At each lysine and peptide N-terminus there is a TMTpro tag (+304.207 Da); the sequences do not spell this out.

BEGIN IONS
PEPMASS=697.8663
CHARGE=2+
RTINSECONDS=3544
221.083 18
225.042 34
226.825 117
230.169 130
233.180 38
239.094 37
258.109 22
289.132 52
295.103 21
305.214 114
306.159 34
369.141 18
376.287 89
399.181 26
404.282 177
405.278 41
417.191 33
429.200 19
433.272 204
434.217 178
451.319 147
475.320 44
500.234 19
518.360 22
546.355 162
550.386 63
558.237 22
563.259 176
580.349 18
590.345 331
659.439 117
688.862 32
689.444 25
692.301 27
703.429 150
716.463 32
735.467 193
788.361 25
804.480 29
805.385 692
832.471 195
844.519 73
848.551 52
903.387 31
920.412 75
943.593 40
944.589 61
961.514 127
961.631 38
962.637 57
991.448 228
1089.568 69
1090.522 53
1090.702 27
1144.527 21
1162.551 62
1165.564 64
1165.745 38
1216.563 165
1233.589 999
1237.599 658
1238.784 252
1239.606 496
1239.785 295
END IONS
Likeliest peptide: VADLEEQMR [secure, 99%]
Mods: only the fixed ones | Elemental formula: C52[13C]7H100N14[15N]2O20S | Calculated monoisotopic mass: 1393.7196 Da | Share of listed intensity explained: 37% | Organism: Bdellovibrio bacteriovorus | Observed mass: 1393.718 Da
Identified fragments:
  289.13 y2-NH3
  305.21 whole tag
  306.16 y2
  376.29 a1
  404.28 b1
  417.19 y3-NH3
  429.20 int(ADLE)
  434.22 y3
  475.32 b2
  500.23 int(LEEQ)
  563.26 y4
  590.35 b3
  688.86 precursor-H2O++
  692.30 y5
  703.43 b4
  788.36 y6-NH3
  804.48 a5
  805.39 y6
  832.47 b5
  903.39 y7-NH3
  920.41 y7
  961.51 b6
  991.45 y8
  1089.57 b7
Apparently also in the isolation window: QLIGQVK (2+, m/z 697.45): y1 451.32, b2 546.36, y2 550.39, b3 659.44, b4 716.46, y4 735.47, b5 844.52, y5 848.55, b6 943.59, y6 961.63

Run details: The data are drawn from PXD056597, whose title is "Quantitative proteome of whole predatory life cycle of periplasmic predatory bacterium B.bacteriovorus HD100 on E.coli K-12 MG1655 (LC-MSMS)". The sample was taken from Bdellovibrio bacteriovorus HD100. Sample details: strain: HD100 and K-12 MG1655; material: cell pellet; genotype: wild type; medium: Ca/HEPES buffer. The enzyme used for digestion was trypsin. MS/MS acquired on Orbitrap Fusion Lumos.